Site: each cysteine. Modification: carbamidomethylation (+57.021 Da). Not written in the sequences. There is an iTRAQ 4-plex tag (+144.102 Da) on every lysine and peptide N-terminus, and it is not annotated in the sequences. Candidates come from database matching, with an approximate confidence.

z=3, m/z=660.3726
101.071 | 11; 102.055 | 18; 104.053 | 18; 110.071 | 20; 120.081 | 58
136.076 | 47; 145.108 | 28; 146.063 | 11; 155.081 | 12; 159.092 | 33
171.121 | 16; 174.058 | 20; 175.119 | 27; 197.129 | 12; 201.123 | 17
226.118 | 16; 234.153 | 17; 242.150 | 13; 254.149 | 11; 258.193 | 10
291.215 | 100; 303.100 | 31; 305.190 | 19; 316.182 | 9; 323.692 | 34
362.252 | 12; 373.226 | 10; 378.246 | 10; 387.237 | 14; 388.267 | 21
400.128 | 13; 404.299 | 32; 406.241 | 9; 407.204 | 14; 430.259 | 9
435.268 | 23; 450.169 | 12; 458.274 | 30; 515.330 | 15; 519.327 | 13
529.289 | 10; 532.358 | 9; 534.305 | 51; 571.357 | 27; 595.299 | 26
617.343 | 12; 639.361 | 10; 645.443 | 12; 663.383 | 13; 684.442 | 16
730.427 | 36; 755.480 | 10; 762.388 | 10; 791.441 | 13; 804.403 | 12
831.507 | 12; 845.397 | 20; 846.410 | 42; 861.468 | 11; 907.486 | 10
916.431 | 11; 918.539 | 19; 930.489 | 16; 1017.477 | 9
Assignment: IEFPVMSISGELQLK
Assignment confidence: 0.99
PTMs: only the fixed ones; Elemental formula: C85[13C]6H151N19[15N]2O25S; Precursor error: -4.7 ppm; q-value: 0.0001; Protein match: CD109 antigen (Cd109, Q8R422); Position in protein: 432-446; Protein's organism: Mus musculus; Measured neutral mass: 1978.096 Da
Fragment ions:
  291.215 y1
  120.081 immonium F
  534.305 b3
  730.427 b5
  404.299 y2
  145.108 intact tag
  918.539 y7
  104.053 immonium M
  102.055 immonium E
  930.489 b7-H2O
  515.330 y3-NH3
  387.237 b2
  831.507 y6
  645.443 y4
  101.071 immonium Q
  861.468 b6
  258.193 b1
  532.358 y3

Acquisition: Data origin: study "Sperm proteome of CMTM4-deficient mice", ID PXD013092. The analysed material came from Mus musculus. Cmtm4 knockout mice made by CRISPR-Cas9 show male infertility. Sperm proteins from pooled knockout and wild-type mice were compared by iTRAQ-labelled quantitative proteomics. Experimental condition: material: sperm; itraq mix: Cmtm4 knockout and wild type. Proteins were subjected to digestion with trypsin. Mass spectrometer: Q Exactive.